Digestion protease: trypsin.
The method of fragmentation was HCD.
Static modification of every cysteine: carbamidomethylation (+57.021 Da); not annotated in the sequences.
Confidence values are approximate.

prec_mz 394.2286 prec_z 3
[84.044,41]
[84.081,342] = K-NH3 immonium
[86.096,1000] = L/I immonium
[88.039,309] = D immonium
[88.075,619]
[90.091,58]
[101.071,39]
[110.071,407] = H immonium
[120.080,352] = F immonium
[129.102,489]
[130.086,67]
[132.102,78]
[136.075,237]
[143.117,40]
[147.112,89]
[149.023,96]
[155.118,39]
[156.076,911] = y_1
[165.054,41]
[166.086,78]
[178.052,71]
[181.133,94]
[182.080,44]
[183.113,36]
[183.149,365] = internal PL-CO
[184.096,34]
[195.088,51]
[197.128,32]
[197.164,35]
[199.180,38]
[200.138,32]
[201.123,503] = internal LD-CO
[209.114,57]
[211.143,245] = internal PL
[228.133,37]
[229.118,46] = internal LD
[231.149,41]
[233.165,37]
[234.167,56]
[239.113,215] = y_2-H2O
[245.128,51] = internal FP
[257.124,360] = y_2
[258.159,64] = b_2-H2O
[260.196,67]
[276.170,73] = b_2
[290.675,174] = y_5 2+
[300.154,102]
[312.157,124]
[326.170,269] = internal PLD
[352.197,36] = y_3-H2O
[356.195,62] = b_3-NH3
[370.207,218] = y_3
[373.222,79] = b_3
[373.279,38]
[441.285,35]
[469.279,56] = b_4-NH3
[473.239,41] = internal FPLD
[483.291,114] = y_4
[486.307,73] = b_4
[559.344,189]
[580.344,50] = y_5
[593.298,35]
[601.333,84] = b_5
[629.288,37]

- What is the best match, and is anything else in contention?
  KFPLDPLITH (0.99)

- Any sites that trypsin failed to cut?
  1 in total, after K1.

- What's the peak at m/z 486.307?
  It is b_4 at m/z 486.307: the first 4 residues (KFPL), charge 1+.

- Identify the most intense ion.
  The annotation at m/z 86.096 is L/I immonium, which stands for the immonium ion of leucine or isoleucine.